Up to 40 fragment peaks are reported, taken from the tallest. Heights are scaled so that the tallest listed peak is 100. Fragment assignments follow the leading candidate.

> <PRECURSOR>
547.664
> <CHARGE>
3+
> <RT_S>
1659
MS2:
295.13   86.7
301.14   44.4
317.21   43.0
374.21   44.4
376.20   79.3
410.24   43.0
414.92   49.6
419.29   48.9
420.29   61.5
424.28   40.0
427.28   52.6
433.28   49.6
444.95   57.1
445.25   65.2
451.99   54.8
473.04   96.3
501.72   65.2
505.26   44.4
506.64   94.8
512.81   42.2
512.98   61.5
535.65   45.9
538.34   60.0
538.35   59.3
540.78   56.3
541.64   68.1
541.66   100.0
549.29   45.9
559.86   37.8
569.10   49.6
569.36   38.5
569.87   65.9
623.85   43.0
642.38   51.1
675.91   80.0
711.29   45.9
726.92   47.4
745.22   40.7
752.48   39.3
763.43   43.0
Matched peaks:
- y5, 505.26
- y9++, 445.25
- b4, 410.24
- b5, 538.35
- b7, 752.48
- b8++, 433.28
- b13++, 675.91
- b6-H2O++, 317.21
- b8-H2O++, 424.28
- b11-H2O++, 559.86
- precursor-H2O+++, 541.66
Candidate: RPGVKLTLSALVDGKS
Reliability: highly likely
Also possible: none
Organism: Mus musculus | Observed mass: 1639.970 Da

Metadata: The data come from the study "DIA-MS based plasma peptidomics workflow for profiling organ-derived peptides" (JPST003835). Source organism: Mus musculus. Conditions of this sample: material: pancreas; extract: endogenous peptide extract. No protease was added before measurement. Instrument of acquisition: timsTOF HT.